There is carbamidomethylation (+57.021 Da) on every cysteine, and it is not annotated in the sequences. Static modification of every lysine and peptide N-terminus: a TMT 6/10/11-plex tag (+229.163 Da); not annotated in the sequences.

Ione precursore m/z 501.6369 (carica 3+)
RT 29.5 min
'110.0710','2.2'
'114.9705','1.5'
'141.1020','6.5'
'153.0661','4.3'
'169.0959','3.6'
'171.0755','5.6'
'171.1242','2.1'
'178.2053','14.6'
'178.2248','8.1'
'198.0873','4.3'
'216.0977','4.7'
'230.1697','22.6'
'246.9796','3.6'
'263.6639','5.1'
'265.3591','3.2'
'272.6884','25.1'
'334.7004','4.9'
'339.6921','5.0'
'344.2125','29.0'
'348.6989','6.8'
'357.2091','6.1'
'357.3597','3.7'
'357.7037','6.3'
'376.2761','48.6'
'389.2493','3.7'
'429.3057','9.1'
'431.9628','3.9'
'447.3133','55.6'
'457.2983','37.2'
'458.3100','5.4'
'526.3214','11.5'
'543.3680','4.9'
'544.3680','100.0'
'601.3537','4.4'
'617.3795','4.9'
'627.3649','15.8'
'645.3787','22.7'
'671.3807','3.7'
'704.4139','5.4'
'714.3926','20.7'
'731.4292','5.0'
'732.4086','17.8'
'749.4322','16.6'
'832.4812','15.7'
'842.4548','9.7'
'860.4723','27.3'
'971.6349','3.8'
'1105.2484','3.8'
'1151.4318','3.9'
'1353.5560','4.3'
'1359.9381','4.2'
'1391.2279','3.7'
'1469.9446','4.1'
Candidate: NLSTSQVPAK (prob. 99%)
Mods: only the fixed ones
Formula: C60[13C]8H117N15[15N]2O20
Monoisotopic mass: 1501.8870 Da
Matched intensity: 73%
Bonds covered: 8 of 9
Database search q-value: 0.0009
From protein: Carnitine O-acetyltransferase (Crat, P47934)
Observed mass: 1501.889 Da
Specificity: one end was not made by the enzyme
Order not fixed by the main ion series: S3-T4
Fragment assignments: 544.37 y3 | 447.31 y2 | 376.28 y1 | 457.30 b2 | 344.21 b1 | 860.47 b6 | 272.69 y3^2+ | 645.38 b4 | 230.17 tag ion | 714.39 b5-H2O | 732.41 b5 | 627.36 b4-H2O | 526.32 b3-H2O | 842.45 b6-H2O | 429.31 a2 | 141.10 int. PA-CO | 704.41 a5 | 617.38 a4 | 216.10 int. SQ | 198.09 int. SQ-H2O | 169.10 int. PA

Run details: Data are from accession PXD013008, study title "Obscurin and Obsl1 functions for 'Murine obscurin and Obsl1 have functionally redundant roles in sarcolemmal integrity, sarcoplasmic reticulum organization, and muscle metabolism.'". Biological source: Mus musculus. The study asks what unique and redundant roles obscurin and its homolog Obsl1 play in skeletal muscle, using obscurin knockout, muscle-specific Obsl1 knockout and double knockout mice. Tibialis anterior and soleus muscle proteomes were compared between control and knockout genotypes using isobaric labelling with all genotypes multiplexed in one set per muscle. Proteins were proteolysed with trypsin. Setup: LTQ Orbitrap Elite, HCD.